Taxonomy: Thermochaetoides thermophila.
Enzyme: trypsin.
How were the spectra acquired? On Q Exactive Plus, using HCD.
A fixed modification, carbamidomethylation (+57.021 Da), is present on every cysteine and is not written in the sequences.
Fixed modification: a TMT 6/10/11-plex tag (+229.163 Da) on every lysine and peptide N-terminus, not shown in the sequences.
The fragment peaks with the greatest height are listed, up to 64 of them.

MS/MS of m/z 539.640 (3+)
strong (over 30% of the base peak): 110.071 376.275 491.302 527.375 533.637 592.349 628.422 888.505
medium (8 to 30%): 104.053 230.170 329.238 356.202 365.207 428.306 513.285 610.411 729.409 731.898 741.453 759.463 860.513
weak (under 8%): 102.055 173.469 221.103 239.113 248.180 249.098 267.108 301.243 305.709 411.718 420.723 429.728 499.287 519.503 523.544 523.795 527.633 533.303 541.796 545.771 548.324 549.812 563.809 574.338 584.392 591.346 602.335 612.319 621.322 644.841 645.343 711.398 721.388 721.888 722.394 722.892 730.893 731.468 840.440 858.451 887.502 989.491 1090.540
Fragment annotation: [(376.28, "y1"), (491.30, "y2"), (592.35, "y3"), (729.41, "y4"), (365.21, "y4^2"), (858.45, "y5"), (429.73, "y5^2"), (989.49, "y6"), (1090.54, "y7"), (545.77, "y7^2"), (644.84, "y9^2"), (329.24, "b1"), (428.31, "b2"), (527.38, "b3"), (628.42, "b4"), (759.46, "b5"), (888.51, "b6"), (513.29, "b7^2"), (563.81, "b8^2"), (621.32, "b9^2"), (574.34, "y3-18"), (711.40, "y4-18"), (356.20, "y4-18^2"), (840.44, "y5-18"), (420.72, "y5-18^2"), (610.41, "b4-18"), (741.45, "b5-18"), (612.32, "b9-18^2"), (301.24, "a1"), (731.47, "a5"), (860.51, "a6"), (533.64, "precursor-18^3"), (221.10, "int HT-18"), (239.11, "int HT"), (249.10, "int EH-18"), (267.11, "int EH"), (102.06, "E immonium"), (104.05, "M immonium"), (110.07, "H immonium"), (230.17, "whole tag"), (645.34, "y9^2 isotope")]
Sequences that fit:
1) VVVTMEHTDK 0.99
Modifications: only the fixed ones
Formula: C65[13C]8H123N15[15N]2O21S
Bond coverage: 9 of 9
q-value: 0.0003
Protein match: Succinyl-CoA:3-ketoacid-coenzyme A transferase (CTHT_0017510, G0S2K1)
Protein positions: 444-453
Taxon: Chaetomium thermophilum
Measured neutral mass: 1615.898 Da
Order not shown by the fragments: none